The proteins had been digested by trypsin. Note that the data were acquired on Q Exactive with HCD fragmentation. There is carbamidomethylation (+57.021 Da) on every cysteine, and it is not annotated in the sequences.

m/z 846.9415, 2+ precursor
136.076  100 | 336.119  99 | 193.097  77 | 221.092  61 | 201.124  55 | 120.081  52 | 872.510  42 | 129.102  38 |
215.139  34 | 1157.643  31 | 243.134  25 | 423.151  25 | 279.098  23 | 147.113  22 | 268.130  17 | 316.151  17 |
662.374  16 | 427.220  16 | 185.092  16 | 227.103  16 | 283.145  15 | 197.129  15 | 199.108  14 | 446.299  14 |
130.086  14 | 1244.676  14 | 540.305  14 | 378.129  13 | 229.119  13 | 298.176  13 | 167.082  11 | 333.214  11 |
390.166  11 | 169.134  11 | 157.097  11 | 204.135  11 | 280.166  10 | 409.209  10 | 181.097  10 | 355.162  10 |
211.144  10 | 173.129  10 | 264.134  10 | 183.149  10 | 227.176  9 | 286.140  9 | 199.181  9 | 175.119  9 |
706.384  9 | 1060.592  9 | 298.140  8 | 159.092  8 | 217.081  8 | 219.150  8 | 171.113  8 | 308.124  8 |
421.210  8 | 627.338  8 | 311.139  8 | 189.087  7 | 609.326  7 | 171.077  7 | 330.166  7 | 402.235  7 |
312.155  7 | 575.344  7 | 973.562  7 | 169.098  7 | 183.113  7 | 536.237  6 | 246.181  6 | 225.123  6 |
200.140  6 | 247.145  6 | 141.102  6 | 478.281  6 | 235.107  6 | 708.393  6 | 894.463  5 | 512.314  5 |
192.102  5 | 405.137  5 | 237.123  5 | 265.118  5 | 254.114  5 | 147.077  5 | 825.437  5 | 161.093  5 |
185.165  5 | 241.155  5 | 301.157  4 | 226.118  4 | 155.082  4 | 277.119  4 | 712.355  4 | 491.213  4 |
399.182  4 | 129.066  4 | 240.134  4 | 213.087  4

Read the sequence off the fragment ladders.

The precursor m/z of 846.9415 at charge 2+ translates to a neutral mass of 1691.868 Da.

Here is the y series, read from the C-terminus and starting from water plus a proton (19.018):
y1 147.113: +128.095 = K
y2 246.181: +99.068 = V
y3 333.214: +87.033 = S
y4 446.299: +113.085 = L/I
y5 575.344: +129.045 = E
y6 662.374: +87.030 = S
y8 872.510: +210.136 = a gap that could be L/I + P
y9 973.562: +101.052 = T
y10 1060.592: +87.030 = S
y11 1157.643: +97.051 = P
y12 1244.676: +87.033 = S
Remaining mass between the last y ion and MH+: 448.20 = a gap (residues unknown)

Reading from the N-terminal end, the b series starts at a proton (1.007):
b2 221.092: +220.085 = a gap that could be G + Y
b3 336.119: +115.027 = D
b5 536.237: +200.118 = a gap that could be L/I + S, or T + V

Between the cleavages of b 336.119 and y 1244.676, by the precursor mass: 113.09 = L/I

These steps get as far as <gap 220.085>DLSPST<gap 210.136>SELSVK, leaving the gaps open. L = Leu or Ile.

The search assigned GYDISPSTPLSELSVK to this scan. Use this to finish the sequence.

220.085: GY, 220.085 by calculation
210.136: PL, 210.137 by calculation
The whole peptide comes to 1691.862 Da, against 1691.868 measured.

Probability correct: 99%
Assignments: 136.076 Imm-Y | 336.119 b3 | 193.097 a2 | 221.092 b2 | 872.510 y8 | 129.102 y1-H2O | 1157.643 y11 | 147.113 y1 | 268.130 int PST-H2O | 316.151 int DIS | 662.374 y6 | 427.220 int PLSE | 446.299 y4 | 130.086 y1-NH3 | 1244.676 y12 | 540.305 int PLSEL | 298.176 int ISP | 333.214 y3 | 280.166 int ISP-H2O | 286.140 int PST | 1060.592 y10 | 298.140 int DIS-H2O | 308.124 a3 | 627.338 int PLSELS | 330.166 int LSE | 312.155 int LSE-H2O | 575.344 y5 | 973.562 y9 | 536.237 b5 | 246.181 y2 | 478.281 y9-H2O 2+